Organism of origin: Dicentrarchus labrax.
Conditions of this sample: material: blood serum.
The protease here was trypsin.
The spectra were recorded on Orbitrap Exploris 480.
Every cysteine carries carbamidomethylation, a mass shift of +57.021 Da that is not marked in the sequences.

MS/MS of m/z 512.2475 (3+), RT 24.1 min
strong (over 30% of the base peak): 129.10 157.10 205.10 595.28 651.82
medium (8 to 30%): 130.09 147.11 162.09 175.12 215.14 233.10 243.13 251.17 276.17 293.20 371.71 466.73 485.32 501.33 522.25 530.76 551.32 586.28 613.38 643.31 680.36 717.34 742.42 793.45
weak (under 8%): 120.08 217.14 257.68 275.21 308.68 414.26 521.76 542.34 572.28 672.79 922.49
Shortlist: {"TMLEQNSDDVRAR": "firm"}
Modified residues: none | Molecular formula: C60H103N21O24S | Bonds covered: 8 of 12 | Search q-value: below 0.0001 | Neutral mass: 1533.721 Da | Order taken from the database: N6-D8, V10-A12
Peak labels:
175.12  y1
205.10  a2
215.14  LE-CO internal
233.10  b2
243.13  LE internal
251.17  y4 2+
308.68  y5 2+
466.73  y8 2+
501.33  y4
521.76  y9-H2O 2+
522.25  y9-NH3 2+
530.76  y9 2+
586.28  y10-H2O 2+
595.28  y10 2+
643.31  y11-NH3 2+
651.82  y11 2+
717.34  y12 2+